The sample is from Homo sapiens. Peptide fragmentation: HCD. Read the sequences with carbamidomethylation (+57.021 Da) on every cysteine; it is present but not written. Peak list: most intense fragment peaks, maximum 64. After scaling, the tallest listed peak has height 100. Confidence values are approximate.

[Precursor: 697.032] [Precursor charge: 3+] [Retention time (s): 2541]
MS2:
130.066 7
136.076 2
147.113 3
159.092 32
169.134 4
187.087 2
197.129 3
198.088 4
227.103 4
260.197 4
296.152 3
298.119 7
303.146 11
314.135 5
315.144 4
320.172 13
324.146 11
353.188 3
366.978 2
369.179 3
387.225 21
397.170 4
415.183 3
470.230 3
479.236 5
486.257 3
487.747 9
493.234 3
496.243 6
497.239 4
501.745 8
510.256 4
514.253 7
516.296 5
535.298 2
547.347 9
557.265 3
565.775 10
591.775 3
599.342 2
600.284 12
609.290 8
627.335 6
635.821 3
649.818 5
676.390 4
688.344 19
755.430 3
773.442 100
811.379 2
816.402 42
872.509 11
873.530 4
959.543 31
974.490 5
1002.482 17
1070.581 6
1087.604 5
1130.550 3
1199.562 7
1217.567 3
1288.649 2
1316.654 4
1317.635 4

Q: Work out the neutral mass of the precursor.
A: Mass (neutral) 2088.074 Da, computed as (m/z − 1.00728) × 3.

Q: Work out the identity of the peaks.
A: y1 +K 147.113; y2 +L 260.197; y5 +STV 547.347; y6 +E 676.390; y7 +P 773.442; y7++ 387.225; y8 +V 872.509; y9 +S 959.543; y10 +Q 1087.604; b2 +YR 320.172; b4 +PV 516.296; b6 +GD 688.344; b7 +Q 816.402; b8 +W 1002.482; b8++ 501.745; b9 +Q 1130.550; b9++ 565.775; b10 +S 1217.567; b10++ 609.290; b11 +V 1316.654; y7-H2O 755.430; y10-NH3 1070.581; y10-H2O++ 535.298; b2-NH3 303.146; b8-NH3++ 493.234; b9-NH3++ 557.265; b10-H2O 1199.562; b10-H2O++ 600.284; b11-H2O++ 649.818; a8 974.490; a11 1288.649; internal PV-CO 169.134; internal PV 197.129; internal PE 227.103; internal PES 314.135; internal QW 315.144; internal PVGD 369.179; internal PEST 415.183; internal PVGDQ 497.239; internal PESTV 514.253; internal PESTVL 627.335; imm. Y 136.076; imm. W 159.092

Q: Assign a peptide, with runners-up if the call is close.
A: YRPVGDQWQSVPESTVLK, 0.99

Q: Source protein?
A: tRNA (guanine-N(7)-)-methyltransferase non-catalytic subunit WDR4 (WDR4, P57081), residues 317 to 334.

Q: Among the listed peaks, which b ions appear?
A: b2, b4, b6, b7, b8, b9, b10 and b11.